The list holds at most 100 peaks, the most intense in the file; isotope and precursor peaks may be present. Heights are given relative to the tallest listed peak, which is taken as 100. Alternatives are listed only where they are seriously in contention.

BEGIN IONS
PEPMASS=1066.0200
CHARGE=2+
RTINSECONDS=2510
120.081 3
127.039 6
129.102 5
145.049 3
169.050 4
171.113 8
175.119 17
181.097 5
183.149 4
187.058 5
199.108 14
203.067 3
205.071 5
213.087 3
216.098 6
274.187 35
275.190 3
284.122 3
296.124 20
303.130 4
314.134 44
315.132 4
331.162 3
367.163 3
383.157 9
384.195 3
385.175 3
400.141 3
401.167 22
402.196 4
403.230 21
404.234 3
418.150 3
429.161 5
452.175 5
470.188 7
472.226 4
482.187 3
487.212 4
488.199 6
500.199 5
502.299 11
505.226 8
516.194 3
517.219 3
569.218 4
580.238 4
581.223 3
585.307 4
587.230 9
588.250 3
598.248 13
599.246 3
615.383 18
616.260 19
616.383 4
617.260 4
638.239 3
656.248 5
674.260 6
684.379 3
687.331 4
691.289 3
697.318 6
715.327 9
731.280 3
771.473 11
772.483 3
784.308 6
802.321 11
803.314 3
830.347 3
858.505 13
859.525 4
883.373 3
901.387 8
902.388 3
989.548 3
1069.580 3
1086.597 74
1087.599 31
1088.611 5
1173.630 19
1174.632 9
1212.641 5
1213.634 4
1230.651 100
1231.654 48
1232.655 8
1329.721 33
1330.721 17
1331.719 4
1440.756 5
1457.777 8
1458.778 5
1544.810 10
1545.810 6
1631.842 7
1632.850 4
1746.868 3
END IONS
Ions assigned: y1 +R 175.119, y2 +V 274.187, y3 +E 403.230, y4 +V 502.299, y5 +L 615.383, y7 +GV 771.473, y8 +S 858.505, y9 +M 989.548, y10 +P 1086.597, y11 +S 1173.630, y12 +G 1230.651, y13 +V 1329.721, y14 +Q 1457.777, y15 +S 1544.810, y16 +S 1631.842, y17 +D 1746.868, b3 +ADP 284.122, b4 +T 385.175, b5 +D 500.199, b6 +S 587.230, b7 +S 674.260, b8 +Q 802.321, b9 +V 901.387, y10-NH3 1069.580, y12-H2O 1212.641, y14-NH3 1440.756, b4-H2O 367.163, b5-H2O 482.187, b6-H2O 569.218, b7-H2O 656.248, b8-H2O 784.308, b9-H2O 883.373, int PT-CO 171.113, int PT-H2O 181.097, int PT 199.108, int DS 203.067, int DP 213.087, int SQ 216.098, int DPT-H2O 296.124, int SSQ 303.130, int DPT 314.134, int PTDS 401.167, int SSQV 402.196, int DPTD 429.161, int PMSGV 472.226, int PTDSS 488.199, int PMSGVL 585.307, int PTDSSQ 616.260, y2 isotope 275.190, y3 isotope 404.234, y5 isotope 616.383, int PTDSSQ isotope 617.260, y7 isotope 772.483, b9 isotope 902.388, y10 isotope 1087.599, y10 2nd isotope 1088.611, y11 isotope 1174.632, y12 isotope 1231.654, y12 2nd isotope 1232.655, y13 isotope 1330.721, y13 2nd isotope 1331.719, y14 isotope 1458.778, y15 isotope 1545.810, y16 isotope 1632.850
ID: ADPTDSSQVGSPMSGVLVEVR
Probability correct: 0.99
Mods: none | Formula: C88H147N25O34S | Calculated mass: 2130.0263 Da | Bonds covered: 17 of 20 | Stretches of unproven order: A1-P3, G15-V16

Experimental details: The study profiles surface-exposed and secreted proteins of allergenic fungal conidia by trypsin shaving, comparing the Aspergillus fumigatus surface proteome across growth temperatures and germination stages, and extends the comparison to Alternaria alternata, Penicillium rubens and Cladosporium herbarum. Proteins were cut into peptides with trypsin. The spectra were recorded on Q Exactive.